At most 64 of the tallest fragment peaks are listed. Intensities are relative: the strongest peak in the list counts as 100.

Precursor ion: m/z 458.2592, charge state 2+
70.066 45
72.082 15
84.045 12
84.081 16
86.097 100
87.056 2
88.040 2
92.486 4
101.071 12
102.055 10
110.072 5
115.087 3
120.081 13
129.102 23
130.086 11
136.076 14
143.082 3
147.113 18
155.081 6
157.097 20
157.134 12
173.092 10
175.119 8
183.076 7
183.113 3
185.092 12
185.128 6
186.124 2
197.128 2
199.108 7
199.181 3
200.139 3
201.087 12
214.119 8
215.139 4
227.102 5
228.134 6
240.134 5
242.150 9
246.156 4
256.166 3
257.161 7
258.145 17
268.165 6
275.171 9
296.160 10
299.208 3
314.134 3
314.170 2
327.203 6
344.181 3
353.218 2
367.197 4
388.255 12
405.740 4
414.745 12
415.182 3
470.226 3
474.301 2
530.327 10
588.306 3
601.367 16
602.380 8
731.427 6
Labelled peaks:
| m/z | ion |
|---|---|
| 147.113 | y1 +K |
| 275.171 | y2 +Q |
| 388.255 | y3 +L |
| 602.380 | y5 +TI |
| 731.427 | y6 +E |
| 414.745 | y7^2 +P |
| 185.092 | b2 +SP |
| 314.134 | b3 +E |
| 415.182 | b4 +T |
| 129.102 | y1-H2O |
| 130.086 | y1-NH3 |
| 257.161 | y2-H2O |
| 258.145 | y2-NH3 |
| 405.740 | y7-H2O^2 |
| 157.097 | a2 |
| 197.128 | internal-TI-H2O |
| 199.108 | internal-PE-CO |
| 215.139 | internal-TI |
| 227.102 | internal-PE |
| 242.150 | internal-LQ |
| 344.181 | internal-ETI |
| 70.066 | imm P |
| 84.045 | imm E-H2O |
| 84.081 | imm K-NH3 |
| 86.097 | imm L/I |
| 101.071 | imm Q |
| 102.055 | imm E |
Possible identities:
* SPETILQK (99%)
Formula: C40H70N10O14 | Bonds covered: 7 of 7 | Protein: Eukaryotic translation initiation factor 2 subunit 2 (eif2s2, A0A8P4FWB5) | Measured neutral mass: 914.504 Da | Order not shown by the fragments: none

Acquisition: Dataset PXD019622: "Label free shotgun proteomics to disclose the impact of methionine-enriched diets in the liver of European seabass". The sample was prepared from Dicentrarchus labrax. Recorded for this sample: material: liver; time: 85 days of feeding. Proteins were subjected to digestion with trypsin. The spectra were recorded on Q Exactive.